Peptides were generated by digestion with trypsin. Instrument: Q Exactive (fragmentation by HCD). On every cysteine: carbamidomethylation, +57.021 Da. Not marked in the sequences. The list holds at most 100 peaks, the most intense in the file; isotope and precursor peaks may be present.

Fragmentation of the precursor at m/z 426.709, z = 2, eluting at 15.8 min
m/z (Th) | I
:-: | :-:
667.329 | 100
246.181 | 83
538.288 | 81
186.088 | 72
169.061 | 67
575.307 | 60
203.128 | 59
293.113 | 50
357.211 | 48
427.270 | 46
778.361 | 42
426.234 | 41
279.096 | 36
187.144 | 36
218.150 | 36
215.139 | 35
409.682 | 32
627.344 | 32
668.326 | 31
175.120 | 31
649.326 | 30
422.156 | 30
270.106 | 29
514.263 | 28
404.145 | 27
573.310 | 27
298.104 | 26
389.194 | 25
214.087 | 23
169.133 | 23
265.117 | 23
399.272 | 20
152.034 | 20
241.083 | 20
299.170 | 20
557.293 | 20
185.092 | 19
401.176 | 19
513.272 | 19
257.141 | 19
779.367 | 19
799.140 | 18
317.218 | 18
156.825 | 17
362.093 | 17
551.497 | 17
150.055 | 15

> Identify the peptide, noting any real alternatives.
GQEYEVK - 85%

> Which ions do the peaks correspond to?
| m/z | ion |
|---|---|
| 169.061 | b2-17 |
| 186.088 | b2 |
| 246.181 | y2 |
| 298.104 | b3-17 |
| 357.211 | y3-18 |
| 389.194 | y6-18^2 |
| 404.145 | int(EYE-18) |
| 422.156 | int(EYE) |
| 538.288 | y4 |
| 649.326 | y5-18 |
| 667.329 | y5 |
| 778.361 | y6-17 |
| 779.367 | y6-17 iso1 |

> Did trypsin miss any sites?
No missed sites.

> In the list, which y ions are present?
y2, y4 and y5.

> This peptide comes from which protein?
Small ribosomal subunit protein bS1 (rpsA, O67462), residues 476 to 482.